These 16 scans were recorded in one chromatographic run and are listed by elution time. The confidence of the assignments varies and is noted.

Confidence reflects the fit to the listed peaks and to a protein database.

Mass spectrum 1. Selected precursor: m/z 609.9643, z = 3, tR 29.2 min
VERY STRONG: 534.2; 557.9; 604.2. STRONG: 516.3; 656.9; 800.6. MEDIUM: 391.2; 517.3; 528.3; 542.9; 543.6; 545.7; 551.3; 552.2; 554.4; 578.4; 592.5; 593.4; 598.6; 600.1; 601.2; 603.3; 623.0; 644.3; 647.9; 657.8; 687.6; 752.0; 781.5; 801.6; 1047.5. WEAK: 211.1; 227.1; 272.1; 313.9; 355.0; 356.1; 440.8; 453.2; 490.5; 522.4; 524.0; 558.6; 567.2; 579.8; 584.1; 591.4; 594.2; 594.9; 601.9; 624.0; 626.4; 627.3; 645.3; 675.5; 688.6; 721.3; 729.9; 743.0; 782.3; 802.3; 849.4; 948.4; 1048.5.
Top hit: (fo)-EAPEEHQVVHQPFPR
How sure: likely, 80%
Peak assignments:
| m/z | ion |
|---|---|
| 534.2 | y13 3+ |
| 604.2 | p-H2O 3+ |
| 557.9 | y14 3+ |
| 516.3 | y4 |
| 800.6 | y13 2+ |
| 656.9 | b11 2+ |
| 592.5 | b10 2+ |
| 644.3 | y5 |
| 623.0 | y10 2+ |
| 687.6 | y11 2+ |
| 1047.5 | b9 |
| 517.3 | y4 iso1 |
| 647.9 | b11-H2O 2+ |
| 752.0 | y12 2+ |
| 781.5 | y6 |
| 554.4 | y9 2+ |
| 948.4 | b8 |
| 645.3 | y5 iso1 |
| 1048.5 | b9 iso1 |
| 490.5 | y8 2+ |
| 626.4 | y5-H2O |
| 782.3 | y6 iso1 |
| 721.3 | b6 |
| 272.1 | y2 |
| 849.4 | b7 |
| 440.8 | y7 2+ |
| 211.1 | b2-H2O |

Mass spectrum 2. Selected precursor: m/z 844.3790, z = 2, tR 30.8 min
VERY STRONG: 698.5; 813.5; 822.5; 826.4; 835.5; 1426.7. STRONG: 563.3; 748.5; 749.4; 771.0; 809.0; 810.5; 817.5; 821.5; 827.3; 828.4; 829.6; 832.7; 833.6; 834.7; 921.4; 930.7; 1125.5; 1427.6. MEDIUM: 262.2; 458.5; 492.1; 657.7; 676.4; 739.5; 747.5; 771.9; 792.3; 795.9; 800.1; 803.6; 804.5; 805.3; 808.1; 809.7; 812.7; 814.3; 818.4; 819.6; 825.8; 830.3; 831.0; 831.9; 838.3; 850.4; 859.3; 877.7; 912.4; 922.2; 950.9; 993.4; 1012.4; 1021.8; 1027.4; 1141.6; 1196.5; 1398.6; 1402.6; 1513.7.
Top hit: [+27.9949]-TRSC[+71.0371]GYAC[+71.0371]IATESR
How sure: long shot, 35%
Peak assignments:
| m/z | ion |
|---|---|
| 835.5 | p-H2O 2+ |
| 1426.7 | b12 |
| 921.4 | y8 |
| 563.3 | y5 |
| 1427.6 | b12 iso1 |
| 1125.5 | b9 |
| 922.2 | y8 iso1 |
| 262.2 | y2 |
| 1012.4 | b8 |
| 1141.6 | y10 |
| 676.4 | y6 |
| 1196.5 | b10 |
| 838.3 | b7 |
| 1402.6 | y12 |
| 1513.7 | b13 |
| 492.1 | y4 |
| 850.4 | y7 |

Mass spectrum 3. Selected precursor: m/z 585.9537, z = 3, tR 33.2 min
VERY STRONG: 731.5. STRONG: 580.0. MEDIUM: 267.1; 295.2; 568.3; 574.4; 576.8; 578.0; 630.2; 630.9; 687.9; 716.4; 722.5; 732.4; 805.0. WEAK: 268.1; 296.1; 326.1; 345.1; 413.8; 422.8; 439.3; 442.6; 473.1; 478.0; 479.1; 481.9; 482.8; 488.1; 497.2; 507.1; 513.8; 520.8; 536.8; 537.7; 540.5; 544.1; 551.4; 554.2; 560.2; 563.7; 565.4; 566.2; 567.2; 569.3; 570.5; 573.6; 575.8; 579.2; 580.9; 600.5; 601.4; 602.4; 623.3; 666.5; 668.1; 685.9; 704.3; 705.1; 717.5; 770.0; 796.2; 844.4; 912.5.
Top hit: FFSDC[+71.0371]KIQN[+0.9840]GAQGIR
How sure: very likely, 90%
Protein's organism: Mus musculus
Peak assignments:
| m/z | ion |
|---|---|
| 731.5 | y13 2+ |
| 580.0 | p-H2O 3+ |
| 267.1 | a2 |
| 295.2 | b2 |
| 722.5 | y13-H2O 2+ |
| 630.2 | y11 2+ |
| 687.9 | y12 2+ |
| 716.4 | y7 |
| 805.0 | y14 2+ |
| 520.8 | b8 2+ |
| 601.4 | y6 |
| 497.2 | b4 |
| 912.5 | b7 |
| 345.1 | y3 |
| 844.4 | y8 |
| 717.5 | y7 iso1 |
| 602.4 | y6 iso1 |

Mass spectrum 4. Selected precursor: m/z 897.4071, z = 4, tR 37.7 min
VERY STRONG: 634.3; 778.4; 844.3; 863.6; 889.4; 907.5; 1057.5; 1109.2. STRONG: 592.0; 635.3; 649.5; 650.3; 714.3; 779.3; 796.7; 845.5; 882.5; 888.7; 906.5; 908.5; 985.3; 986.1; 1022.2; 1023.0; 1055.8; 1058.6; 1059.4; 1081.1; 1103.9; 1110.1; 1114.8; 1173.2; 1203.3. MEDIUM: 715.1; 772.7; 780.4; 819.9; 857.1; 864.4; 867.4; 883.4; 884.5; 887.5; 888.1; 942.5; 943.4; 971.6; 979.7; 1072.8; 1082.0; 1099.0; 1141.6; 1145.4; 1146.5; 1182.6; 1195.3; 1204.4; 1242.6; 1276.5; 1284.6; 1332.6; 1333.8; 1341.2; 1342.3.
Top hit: YNEARPPNN[+0.9840]GQKC[+71.0371]TESPSDEDYIKQFQEAR
How sure: toss-up, 55%
Alternatives: YNEARPPN[+0.9840]NGQKC[+71.0371]TESPSDEDYIKQFQEAR, long shot, 15%; YN[+0.9840]EARPPNNGQKC[+71.0371]TESPSDEDYIKQFQEAR, long shot, 10%
Too few site-determining ions to place the modification firmly.
Peak assignments, assuming the first:
| m/z | ion |
|---|---|
| 844.3 | y21 3+ |
| 778.4 | y6 |
| 863.6 | y14 2+ |
| 1057.5 | b9 |
| 634.3 | b5 |
| 1109.2 | y18 2+ |
| 906.5 | y7 |
| 1058.6 | b9 iso1 |
| 1022.2 | y17 2+ |
| 1203.3 | b21 2+ |
| 635.3 | b5 iso1 |
| 779.3 | y6 iso1 |
| 650.3 | y5 |
| 1173.2 | y19 2+ |
| 649.5 | y10 2+ |
| 1081.1 | b19 2+ |
| 888.1 | b15 2+ |
| 942.5 | b8 |
| 1341.2 | b23 2+ |
| 1182.6 | y9 |
| 1242.6 | b11 |
| 1284.6 | b22 2+ |
| 943.4 | b8 iso1 |

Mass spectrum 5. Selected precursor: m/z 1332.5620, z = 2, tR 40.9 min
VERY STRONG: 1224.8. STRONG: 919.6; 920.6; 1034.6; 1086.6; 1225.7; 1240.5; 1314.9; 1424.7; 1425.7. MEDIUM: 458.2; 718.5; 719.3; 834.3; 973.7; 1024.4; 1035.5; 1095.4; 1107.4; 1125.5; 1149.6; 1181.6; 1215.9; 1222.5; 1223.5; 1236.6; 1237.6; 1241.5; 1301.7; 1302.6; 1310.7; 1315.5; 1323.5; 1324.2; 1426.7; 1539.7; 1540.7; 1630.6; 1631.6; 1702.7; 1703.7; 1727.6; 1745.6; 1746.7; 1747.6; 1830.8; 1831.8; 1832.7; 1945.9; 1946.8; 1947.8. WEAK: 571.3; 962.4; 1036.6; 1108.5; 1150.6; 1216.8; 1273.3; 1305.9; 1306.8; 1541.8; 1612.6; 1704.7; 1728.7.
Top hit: TNSGDQ(deam)DDKYDSTSDDSNFLSVPR
How sure: likely, 70%
Alternatives: TN(deam)SGDQDDKYDSTSDDSNFLSVPR, long shot, 20%
Too few site-determining ions to place the modification firmly.
Protein's organism: Mus musculus
Peak assignments, assuming the first:
| m/z | ion |
|---|---|
| 1224.8 | y22 2+ |
| 919.6 | y8 |
| 1424.7 | y13 |
| 1425.7 | y13 iso1 |
| 1034.6 | y9 |
| 1240.5 | b11 |
| 1086.6 | y19-H2O 2+ |
| 920.6 | y8 iso1 |
| 1035.5 | y9 iso1 |
| 1746.7 | b16 iso1 |
| 1241.5 | b11 iso1 |
| 1745.6 | b16 |
| 1539.7 | y14 |
| 1540.7 | y14 iso1 |
| 1702.7 | y15 |
| 1703.7 | y15 iso1 |
| 1630.6 | b15 |
| 1946.8 | y17 iso1 |
| 1831.8 | y16 iso1 |
| 1945.9 | y17 |
| 1830.8 | y16 |
| 973.7 | y17 2+ |
| 834.3 | b8 |
| 1631.6 | b15 iso1 |
| 719.3 | b7 |
| 1236.6 | y11 |
| 1222.5 | b11-H2O |
| 1832.7 | b17 |
| 1237.6 | y11 iso1 |
| 1727.6 | b16-H2O |
| 1107.4 | b10-H2O |
| 718.5 | y6 |
| 1149.6 | y10 |
| 1181.6 | y21 2+ |
| 1125.5 | b10 |
| 962.4 | b9 |
| 571.3 | y5 |
| 1612.6 | b15-H2O |
| 1150.6 | y10 iso1 |

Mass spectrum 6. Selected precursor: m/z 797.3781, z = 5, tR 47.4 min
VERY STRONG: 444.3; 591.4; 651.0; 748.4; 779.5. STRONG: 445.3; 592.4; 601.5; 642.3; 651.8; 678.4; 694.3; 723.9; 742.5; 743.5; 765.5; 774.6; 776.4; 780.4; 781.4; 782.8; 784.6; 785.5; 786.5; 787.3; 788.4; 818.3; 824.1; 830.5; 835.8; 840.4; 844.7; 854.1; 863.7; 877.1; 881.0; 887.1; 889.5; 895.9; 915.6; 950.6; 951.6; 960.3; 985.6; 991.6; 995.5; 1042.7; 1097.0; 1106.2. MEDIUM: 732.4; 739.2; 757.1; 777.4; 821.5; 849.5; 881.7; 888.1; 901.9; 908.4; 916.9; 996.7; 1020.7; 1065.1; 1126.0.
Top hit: SGASDRQDAAAGNVSGSQLQNNLNLESDSTSETSFPLSK
How sure: very likely, 90%
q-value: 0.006
Protein's organism: Mus musculus
Specificity: one end was not made by the enzyme
Peak assignments:
| m/z | ion |
|---|---|
| 651.0 | b14 2+ |
| 779.5 | y7 |
| 444.3 | y4 |
| 591.4 | y5 |
| 780.4 | y7 iso1 |
| 830.5 | b18 2+ |
| 1106.2 | y20 2+ |
| 694.3 | b15 2+ |
| 678.4 | y6 |
| 887.1 | b19 2+ |
| 601.5 | b13 2+ |
| 995.5 | y9 |
| 592.4 | y5 iso1 |
| 1065.1 | b22 2+ |
| 908.4 | y8 |

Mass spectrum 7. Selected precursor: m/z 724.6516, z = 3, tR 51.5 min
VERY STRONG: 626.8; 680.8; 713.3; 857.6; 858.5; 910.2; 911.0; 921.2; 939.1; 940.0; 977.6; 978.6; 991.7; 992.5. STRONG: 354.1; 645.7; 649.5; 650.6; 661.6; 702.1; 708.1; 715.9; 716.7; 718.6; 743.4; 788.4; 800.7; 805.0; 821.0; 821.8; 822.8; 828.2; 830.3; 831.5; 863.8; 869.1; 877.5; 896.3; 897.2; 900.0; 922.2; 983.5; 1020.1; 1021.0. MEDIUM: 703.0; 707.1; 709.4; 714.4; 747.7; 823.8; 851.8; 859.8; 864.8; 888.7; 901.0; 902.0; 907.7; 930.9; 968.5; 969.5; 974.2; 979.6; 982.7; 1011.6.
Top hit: SMLSLESTTLAAQHC[+71.0371]C[+71.0371]YGD
How sure: toss-up, 45%
Peak assignments:
| m/z | ion |
|---|---|
| 991.7 | b17 2+ |
| 977.6 | y17 2+ |
| 910.2 | b16 2+ |
| 921.2 | y16 2+ |
| 1020.1 | b18 2+ |
| 702.1 | y5 |
| 354.1 | y3 |
| 822.8 | b15 2+ |
| 877.5 | y15 2+ |
| 821.0 | y14 2+ |
| 703.0 | y5 iso1 |

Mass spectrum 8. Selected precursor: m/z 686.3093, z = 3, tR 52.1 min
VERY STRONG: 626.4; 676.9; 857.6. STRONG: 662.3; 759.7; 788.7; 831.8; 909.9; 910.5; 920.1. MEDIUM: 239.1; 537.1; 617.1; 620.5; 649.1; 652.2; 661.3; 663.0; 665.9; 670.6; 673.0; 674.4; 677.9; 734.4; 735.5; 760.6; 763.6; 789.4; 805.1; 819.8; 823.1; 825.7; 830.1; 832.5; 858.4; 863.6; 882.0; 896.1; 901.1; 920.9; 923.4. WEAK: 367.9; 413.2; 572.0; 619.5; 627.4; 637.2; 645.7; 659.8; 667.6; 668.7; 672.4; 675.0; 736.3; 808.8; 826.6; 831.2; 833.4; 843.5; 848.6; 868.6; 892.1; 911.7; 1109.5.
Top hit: SMLSLESTTLAAQHC[+71.0371]C[+71.0371]YG
How sure: very likely, 85%
Protein's organism: Mus musculus
Peak assignments:
| m/z | ion |
|---|---|
| 909.9 | b16 2+ |
| 920.1 | y16 2+ |
| 661.3 | b6 |
| 239.1 | y2 |
| 823.1 | b15 2+ |
| 863.6 | y15 2+ |
| 901.1 | b16-H2O 2+ |
| 763.6 | y13 2+ |
| 923.4 | y7 |
| 819.8 | y14 2+ |
| 413.2 | y3 |

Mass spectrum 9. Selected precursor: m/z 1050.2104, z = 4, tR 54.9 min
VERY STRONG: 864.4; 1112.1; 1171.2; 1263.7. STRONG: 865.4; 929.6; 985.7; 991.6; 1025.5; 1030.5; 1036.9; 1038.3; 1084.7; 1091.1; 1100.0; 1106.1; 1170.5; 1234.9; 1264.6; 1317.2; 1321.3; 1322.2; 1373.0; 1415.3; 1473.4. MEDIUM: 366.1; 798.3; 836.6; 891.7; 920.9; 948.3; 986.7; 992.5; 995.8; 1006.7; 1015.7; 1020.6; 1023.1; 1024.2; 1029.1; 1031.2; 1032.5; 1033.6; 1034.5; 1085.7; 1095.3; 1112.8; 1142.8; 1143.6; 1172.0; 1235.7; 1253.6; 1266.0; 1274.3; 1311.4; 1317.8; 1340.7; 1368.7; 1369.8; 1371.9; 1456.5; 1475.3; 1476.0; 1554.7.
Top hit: TFETKEQPEYDSTDGEGDWSLWSVC[+71.0371]SVTC[+71.0371]GN[+0.9840]GNQKR selected as M+1
How sure: toss-up, 40%
Alternatives: TFETKEQPEYDSTDGEGDWSLWSVC[+71.0371]SVTC[+71.0371]GNGN[+0.9840]QKR selected as M+1, long shot, 10%
Peak assignments, assuming the first:
| m/z | ion |
|---|---|
| 1112.1 | y29 3+ |
| 864.4 | b7 |
| 1263.7 | y22 2+ |
| 1321.3 | y23 2+ |
| 1170.5 | y20 2+ |
| 1036.9 | y27 3+ |
| 991.6 | y17 2+ |
| 929.6 | b16 2+ |
| 1317.2 | y34 3+ |
| 1415.3 | y25 2+ |
| 865.4 | b7 iso1 |
| 1084.7 | y18 2+ |
| 1371.9 | y24 2+ |
| 1032.5 | y9-NH3 |
| 948.3 | y8 |
| 798.3 | y14 2+ |
| 1015.7 | b18 2+ |
| 891.7 | y15 2+ |
| 1033.6 | y9-NH3 iso1 |
| 1253.6 | b10 |
| 1368.7 | b11 |

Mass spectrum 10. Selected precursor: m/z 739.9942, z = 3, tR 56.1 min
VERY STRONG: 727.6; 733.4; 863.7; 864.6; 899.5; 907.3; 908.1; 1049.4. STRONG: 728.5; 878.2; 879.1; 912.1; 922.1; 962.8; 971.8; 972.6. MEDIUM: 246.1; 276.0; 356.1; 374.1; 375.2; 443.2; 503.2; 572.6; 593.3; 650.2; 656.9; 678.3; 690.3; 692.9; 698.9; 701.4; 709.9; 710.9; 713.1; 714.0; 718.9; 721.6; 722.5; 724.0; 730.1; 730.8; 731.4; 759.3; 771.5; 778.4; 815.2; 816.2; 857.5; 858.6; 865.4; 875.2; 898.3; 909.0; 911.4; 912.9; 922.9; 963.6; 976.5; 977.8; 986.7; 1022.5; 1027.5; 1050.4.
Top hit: C[+71.0371]TESPSDEDYIKQ[+0.9840]FQEAR
How sure: long shot, 25%
Alternatives: C[+71.0371]TESPSDEDYIKQFQEAR selected as M+1, long shot, 25%
The extra dalton could be deamidation or an isotope peak.
Peak assignments, assuming the first:
| m/z | ion |
|---|---|
| 863.7 | y14 2+ |
| 907.3 | y7 or y15 2+ |
| 971.8 | y16 2+ |
| 1022.5 | y17 2+ or b17 2+ |
| 650.2 | y10 2+ or y5 |
| 977.8 | b16-H2O 2+ |
| 276.0 | b2 |
| 503.2 | y4 |
| 858.6 | b14 2+ |
| 246.1 | y2 |

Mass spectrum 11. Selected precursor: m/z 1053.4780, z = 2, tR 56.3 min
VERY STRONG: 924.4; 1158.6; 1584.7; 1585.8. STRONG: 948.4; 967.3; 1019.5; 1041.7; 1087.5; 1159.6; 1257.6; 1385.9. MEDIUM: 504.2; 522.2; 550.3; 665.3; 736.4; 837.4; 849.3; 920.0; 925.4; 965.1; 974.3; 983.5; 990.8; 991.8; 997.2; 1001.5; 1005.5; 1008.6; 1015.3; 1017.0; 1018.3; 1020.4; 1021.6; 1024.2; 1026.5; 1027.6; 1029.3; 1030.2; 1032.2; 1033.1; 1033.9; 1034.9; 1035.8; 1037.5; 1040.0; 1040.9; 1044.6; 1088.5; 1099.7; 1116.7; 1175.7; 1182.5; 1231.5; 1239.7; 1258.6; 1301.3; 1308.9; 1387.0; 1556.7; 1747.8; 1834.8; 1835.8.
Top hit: PC[+71.0371]SYPTEVAYSTADIFDR
How sure: very likely, 90%
Protein's organism: Mus musculus
Peak assignments:
| m/z | ion |
|---|---|
| 1584.7 | y14 |
| 924.4 | y8 |
| 1158.6 | y10 |
| 1585.8 | y14 iso1 |
| 1087.5 | y9 |
| 1159.6 | y10 iso1 |
| 1257.6 | y11 |
| 948.4 | b8 |
| 1019.5 | b9 |
| 1088.5 | y9 iso1 |
| 550.3 | y4 |
| 925.4 | y8 iso1 |
| 504.2 | b4-H2O |
| 1747.8 | y15 |
| 522.2 | b4 |
| 1834.8 | y16 |
| 1182.5 | b10 |
| 837.4 | y7 |
| 849.3 | b7 |
| 1556.7 | b14 |
| 1258.6 | y11 iso1 |
| 736.4 | y6 |
| 1020.4 | b9 iso1 |
| 1044.6 | p-H2O 2+ |
| 665.3 | y5 |
| 1835.8 | y16 iso1 |

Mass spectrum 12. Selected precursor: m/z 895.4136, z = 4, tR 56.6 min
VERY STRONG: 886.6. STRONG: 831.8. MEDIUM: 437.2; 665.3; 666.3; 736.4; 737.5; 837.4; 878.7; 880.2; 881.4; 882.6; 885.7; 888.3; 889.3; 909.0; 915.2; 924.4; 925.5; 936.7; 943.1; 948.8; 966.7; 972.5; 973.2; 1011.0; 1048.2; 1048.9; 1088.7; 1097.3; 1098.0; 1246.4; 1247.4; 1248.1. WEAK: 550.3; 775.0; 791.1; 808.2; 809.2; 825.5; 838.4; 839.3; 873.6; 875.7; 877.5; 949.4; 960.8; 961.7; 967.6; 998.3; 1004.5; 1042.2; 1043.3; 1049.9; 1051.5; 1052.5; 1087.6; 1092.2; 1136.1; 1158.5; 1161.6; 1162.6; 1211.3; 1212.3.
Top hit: YMHKVIN[+0.9840]DLPSC[+71.0371]PC[+71.0371]SYPTEVAYSTADIFDR
How sure: likely, 75%
Peak assignments:
| m/z | ion |
|---|---|
| 831.8 | b21 3+ |
| 665.3 | y5 |
| 736.4 | y6 |
| 972.5 | b25 3+ |
| 1048.2 | b27 3+ |
| 837.4 | y7 |
| 437.2 | y3 |
| 924.4 | y8 |
| 666.3 | y5 iso1 |
| 838.4 | y7 iso1 |
| 1161.6 | b19 2+ |
| 550.3 | y4 |
| 1158.5 | y10 |

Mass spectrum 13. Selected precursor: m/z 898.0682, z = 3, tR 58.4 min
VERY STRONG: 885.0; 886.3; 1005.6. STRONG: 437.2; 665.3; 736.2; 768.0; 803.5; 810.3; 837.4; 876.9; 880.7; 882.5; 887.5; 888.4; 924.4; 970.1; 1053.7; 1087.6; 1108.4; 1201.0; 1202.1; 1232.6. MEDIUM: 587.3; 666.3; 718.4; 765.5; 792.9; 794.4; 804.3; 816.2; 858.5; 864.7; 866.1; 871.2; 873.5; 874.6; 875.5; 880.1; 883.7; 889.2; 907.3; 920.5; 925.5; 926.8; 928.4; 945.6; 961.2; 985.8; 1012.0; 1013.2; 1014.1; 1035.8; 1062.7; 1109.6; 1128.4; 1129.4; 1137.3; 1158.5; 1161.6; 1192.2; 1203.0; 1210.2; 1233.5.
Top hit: DLPSC[+71.0371]PC[+71.0371]SYPTEVAYSTADIFDR
How sure: very likely, 90%
Protein's organism: Mus musculus
Peak assignments:
| m/z | ion |
|---|---|
| 885.0 | b15 2+ |
| 924.4 | y8 |
| 665.3 | y5 |
| 1232.6 | y21 2+ |
| 803.5 | b14 2+ |
| 1087.6 | y9 |
| 970.1 | b17-H2O 2+ |
| 437.2 | y3 |
| 1202.1 | b21 2+ |
| 1053.7 | y18 2+ |
| 1108.4 | b9 |
| 837.4 | y7 |
| 768.0 | b13 2+ |
| 587.3 | b5 |
| 874.6 | y15 2+ |
| 1158.5 | y10 |
| 792.9 | y14 2+ |
| 794.4 | b14-H2O 2+ |
| 718.4 | b12 2+ or y6-H2O |
| 925.5 | y8 iso1 |
| 1109.6 | b9 iso1 |

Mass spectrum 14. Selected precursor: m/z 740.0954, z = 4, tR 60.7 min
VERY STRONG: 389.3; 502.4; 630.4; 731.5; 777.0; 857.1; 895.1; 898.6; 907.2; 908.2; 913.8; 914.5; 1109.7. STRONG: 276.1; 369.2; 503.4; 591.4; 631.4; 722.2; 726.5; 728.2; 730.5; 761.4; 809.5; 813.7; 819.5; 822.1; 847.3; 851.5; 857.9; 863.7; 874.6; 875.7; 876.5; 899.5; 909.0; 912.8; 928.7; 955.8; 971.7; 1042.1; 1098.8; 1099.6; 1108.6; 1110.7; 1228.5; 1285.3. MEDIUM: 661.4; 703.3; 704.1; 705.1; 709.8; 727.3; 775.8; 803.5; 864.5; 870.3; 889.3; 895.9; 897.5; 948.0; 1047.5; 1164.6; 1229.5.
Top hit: M[+15.9949]LSLESTTLAAQHC[+71.0371]C[+71.0371]YGDNMQLITR
How sure: very likely, 85%
Protein's organism: Mus musculus
Peak assignments:
| m/z | ion |
|---|---|
| 502.4 | y4 |
| 630.4 | y5 |
| 389.3 | y3 |
| 276.1 | y2 |
| 1098.8 | b19 2+ |
| 912.8 | y14 2+ |
| 874.6 | b15 2+ |
| 761.4 | y6 |
| 1285.3 | b22 2+ |
| 503.4 | y4 iso1 |
| 955.8 | b16 2+ |
| 631.4 | y5 iso1 |
| 1228.5 | b21 2+ |
| 1042.1 | b18 2+ |
| 948.0 | y15 2+ |
| 1047.5 | y9 |
| 1164.6 | b20 2+ |

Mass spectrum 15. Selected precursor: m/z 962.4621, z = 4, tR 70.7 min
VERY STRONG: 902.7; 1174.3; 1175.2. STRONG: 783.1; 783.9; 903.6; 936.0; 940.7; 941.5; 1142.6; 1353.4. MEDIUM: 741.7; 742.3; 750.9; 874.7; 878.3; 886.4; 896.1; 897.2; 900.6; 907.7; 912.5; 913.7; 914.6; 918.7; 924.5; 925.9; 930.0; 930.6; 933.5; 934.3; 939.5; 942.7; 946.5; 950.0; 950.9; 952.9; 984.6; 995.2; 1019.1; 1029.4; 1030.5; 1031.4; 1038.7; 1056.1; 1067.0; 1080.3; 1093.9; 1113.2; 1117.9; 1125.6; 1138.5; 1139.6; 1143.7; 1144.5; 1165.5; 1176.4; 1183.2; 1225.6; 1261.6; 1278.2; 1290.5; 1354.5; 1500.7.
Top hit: [+27.9949]-YMHKVINDLPSC[+71.0371]PC[+71.0371]SYPTEVAYSTADIFDRIK
How sure: long shot, 25%
Peak assignments:
| m/z | ion |
|---|---|
| 1174.3 | y20 2+ |
| 902.7 | y23 3+ |
| 1142.6 | b9 |
| 783.1 | y20 3+ |
| 1353.4 | y23 2+ |
| 1143.7 | b9 iso1 |
| 913.7 | y16 2+ |
| 750.9 | b12 2+ or y19 3+ |
| 1038.7 | y18 2+ |
| 995.2 | y17 2+ |
| 1261.6 | y21 2+ |
| 1500.7 | b12 |
| 1125.6 | y19 2+ or b9-NH3 |
| 1165.5 | y10 |
| 1029.4 | b8 |
| 930.0 | b15 2+ |

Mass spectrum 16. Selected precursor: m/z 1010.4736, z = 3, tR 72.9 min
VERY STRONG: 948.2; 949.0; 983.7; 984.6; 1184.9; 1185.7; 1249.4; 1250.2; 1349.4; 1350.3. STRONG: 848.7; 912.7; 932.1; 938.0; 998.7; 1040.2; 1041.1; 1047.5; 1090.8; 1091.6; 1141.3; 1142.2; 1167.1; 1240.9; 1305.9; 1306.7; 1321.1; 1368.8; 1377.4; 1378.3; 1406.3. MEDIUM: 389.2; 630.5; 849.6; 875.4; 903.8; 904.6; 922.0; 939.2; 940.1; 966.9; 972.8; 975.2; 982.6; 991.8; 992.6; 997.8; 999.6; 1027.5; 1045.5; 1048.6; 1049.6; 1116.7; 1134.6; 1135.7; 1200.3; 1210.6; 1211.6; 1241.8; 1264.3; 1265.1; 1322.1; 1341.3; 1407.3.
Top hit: SMLSLESTTLAAQHC[+71.0371]C[+71.0371]YGDNMQLITR selected as M+1
How sure: likely, 65%
Alternatives: SMLSLESTTLAAQ[+0.9840]HC[+71.0371]C[+71.0371]YGDNMQLITR, long shot, 20%
Protein's organism: Mus musculus
Peak assignments, assuming the first:
| m/z | ion |
|---|---|
| 983.7 | y16 2+ |
| 1249.4 | y21 2+ |
| 948.2 | y15 2+ |
| 1184.9 | y20 2+ |
| 1349.4 | y23 2+ |
| 1040.2 | y17 2+ |
| 1047.5 | y9 |
| 1090.8 | y18 2+ |
| 848.7 | y13 2+ |
| 1377.4 | b24 2+ |
| 1141.3 | y19 2+ |
| 1305.9 | y22 2+ |
| 912.7 | y14 2+ |
| 1048.6 | y9 iso1 |
| 991.8 | b17 2+ |
| 1116.7 | b11-H2O |
| 1134.6 | b11 or b20 2+ |
| 1210.6 | y10 |
| 1200.3 | b21 2+ |
| 1264.3 | b22 2+ |
| 875.4 | y7 |
| 389.2 | y3 |
| 630.5 | y5 |
| 1045.5 | b10-H2O |
| 982.6 | b17-H2O 2+ |

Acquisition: Source species: Mus musculus. Purity check of recombinant His-tagged mouse ISM1 (isthmin 1) protein by LC-MS, counting spectra and unique peptides. A single run of the purified protein. Experimental condition: material: purified recombinant protein (ISM1-His); genotype: recombinant His-tagged Ism1; method: LC-MS, 6220 time-of-flight. Protein digestion was performed with trypsin. Fragment ions were generated by CID. Fragment m/z values are accurate only to about 0.5.